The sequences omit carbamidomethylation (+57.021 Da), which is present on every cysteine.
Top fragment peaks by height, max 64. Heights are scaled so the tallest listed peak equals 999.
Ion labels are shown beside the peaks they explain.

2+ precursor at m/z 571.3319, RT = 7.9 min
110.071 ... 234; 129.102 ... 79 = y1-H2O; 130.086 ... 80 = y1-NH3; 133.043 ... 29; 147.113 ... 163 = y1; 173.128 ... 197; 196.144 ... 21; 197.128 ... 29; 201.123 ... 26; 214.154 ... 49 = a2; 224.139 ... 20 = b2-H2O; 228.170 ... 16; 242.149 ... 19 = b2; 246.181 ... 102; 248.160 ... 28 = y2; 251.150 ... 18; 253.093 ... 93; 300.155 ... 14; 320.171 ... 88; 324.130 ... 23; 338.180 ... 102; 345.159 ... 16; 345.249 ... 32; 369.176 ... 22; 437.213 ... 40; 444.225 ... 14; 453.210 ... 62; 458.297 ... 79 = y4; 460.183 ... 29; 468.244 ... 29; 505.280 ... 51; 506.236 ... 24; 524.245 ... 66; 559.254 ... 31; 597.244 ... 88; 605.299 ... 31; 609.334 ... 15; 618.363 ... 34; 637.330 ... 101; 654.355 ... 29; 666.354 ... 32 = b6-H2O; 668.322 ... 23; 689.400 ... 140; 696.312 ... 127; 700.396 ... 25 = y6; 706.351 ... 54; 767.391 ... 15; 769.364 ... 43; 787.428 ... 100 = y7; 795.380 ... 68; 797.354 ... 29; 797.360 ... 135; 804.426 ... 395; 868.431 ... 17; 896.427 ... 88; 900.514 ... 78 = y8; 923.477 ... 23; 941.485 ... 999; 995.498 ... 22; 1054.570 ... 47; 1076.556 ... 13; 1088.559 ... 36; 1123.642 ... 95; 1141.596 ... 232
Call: QLLSNQPLTK
Match probability: 90%
PTMs: none; Formula: C50H88N14O16; Calculated mass: 1140.6503 Da; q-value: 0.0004; Measured neutral mass: 1140.649 Da; Residues the ladder does not order: Q1-L2, N5-Q6, P7-L8

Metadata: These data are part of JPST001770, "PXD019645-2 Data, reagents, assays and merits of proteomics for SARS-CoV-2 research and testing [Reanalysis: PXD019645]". Protease: trypsin. MS/MS acquired on Orbitrap Fusion Lumos.